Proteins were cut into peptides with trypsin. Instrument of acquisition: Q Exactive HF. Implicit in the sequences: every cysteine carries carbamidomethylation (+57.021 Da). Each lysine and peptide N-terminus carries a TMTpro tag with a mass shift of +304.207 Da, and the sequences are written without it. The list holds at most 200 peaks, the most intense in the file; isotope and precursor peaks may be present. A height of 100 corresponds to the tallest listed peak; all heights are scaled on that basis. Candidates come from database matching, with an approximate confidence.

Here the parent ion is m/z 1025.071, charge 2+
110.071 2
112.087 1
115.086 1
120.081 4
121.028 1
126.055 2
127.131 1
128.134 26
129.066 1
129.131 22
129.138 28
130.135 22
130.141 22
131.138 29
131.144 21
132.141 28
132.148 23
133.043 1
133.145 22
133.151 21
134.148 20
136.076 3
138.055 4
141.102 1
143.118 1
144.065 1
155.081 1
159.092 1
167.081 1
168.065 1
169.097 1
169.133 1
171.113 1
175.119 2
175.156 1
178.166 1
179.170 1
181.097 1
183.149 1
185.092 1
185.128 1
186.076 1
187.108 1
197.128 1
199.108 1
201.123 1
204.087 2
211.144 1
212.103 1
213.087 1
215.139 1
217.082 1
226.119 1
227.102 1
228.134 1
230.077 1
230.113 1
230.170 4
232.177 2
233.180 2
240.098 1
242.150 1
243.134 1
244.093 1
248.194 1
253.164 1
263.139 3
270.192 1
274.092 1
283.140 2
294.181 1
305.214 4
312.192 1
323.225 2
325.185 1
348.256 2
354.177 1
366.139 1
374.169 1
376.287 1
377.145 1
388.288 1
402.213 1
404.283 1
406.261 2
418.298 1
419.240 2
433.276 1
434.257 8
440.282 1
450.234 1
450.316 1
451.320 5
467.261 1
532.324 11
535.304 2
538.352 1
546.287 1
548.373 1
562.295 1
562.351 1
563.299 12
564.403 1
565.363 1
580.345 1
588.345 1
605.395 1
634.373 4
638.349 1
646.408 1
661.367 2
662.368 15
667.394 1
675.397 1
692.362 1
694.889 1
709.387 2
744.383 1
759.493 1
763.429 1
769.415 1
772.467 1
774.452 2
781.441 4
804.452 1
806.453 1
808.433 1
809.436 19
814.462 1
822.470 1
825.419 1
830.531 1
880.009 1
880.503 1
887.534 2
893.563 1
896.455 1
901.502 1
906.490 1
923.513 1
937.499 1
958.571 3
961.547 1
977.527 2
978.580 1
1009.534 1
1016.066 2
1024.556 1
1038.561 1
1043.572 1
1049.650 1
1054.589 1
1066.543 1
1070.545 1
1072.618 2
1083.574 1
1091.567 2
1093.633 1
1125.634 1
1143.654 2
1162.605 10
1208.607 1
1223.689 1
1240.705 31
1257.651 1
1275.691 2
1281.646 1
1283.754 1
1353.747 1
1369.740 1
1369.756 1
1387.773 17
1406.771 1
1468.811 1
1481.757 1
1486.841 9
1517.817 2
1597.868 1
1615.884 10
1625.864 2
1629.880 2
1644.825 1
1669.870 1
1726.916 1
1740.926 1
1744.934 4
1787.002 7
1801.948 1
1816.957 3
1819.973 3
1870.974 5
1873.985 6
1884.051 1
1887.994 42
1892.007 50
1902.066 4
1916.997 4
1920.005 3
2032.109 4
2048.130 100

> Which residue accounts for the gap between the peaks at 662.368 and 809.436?
The gap amounts to 147.068; the matching residue is phenylalanine (F) at residue mass 147.068.

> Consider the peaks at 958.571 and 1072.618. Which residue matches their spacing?
Gap: 114.047 | Match: asparagine (N) | Residue mass: 114.043

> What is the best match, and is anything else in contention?
1. EEVFPANALLEIRPF [0.99]

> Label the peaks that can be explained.
y11 1240.705 | reporter 131.138 | reporter 132.141 | reporter 129.138 | reporter 128.134 | reporter 132.148 | reporter 130.135 | reporter 130.141 | reporter 129.131 | reporter 133.145 | reporter 133.151 | reporter 131.144 | reporter 134.148 | b4 809.436 | y12 1387.773 | b3 662.368 | b2 563.299 | y4 532.324 | b8 1162.605 | y14 1615.884 | y13 1486.841 | b1 434.257 | b13 1787.002 | immonium F 120.081 | cleaved tag 305.214 | a4 781.441 | a3 634.373 | y2 263.139 | y8 958.571 | b11 1517.817 | b9 1275.691 | y3 419.240 | y5 661.367 | y10 1143.654 | b7 1091.567 | internal PAN 283.140 | p-H2O(2+) 1016.066 | y6 774.452 | a2 535.304 | y7 887.534 | b6 977.527 | y9 1072.618 | a1 406.261 | y3-NH3 402.213 | internal PANA 354.177 | y14-H2O 1597.868 | b14 1884.051 | internal PANAL 467.261 | b5 906.490 | y12-H2O 1369.756 | immonium R-NH3 112.087 | reporter 127.131 | internal PANALL 580.345 | y10-H2O 1125.634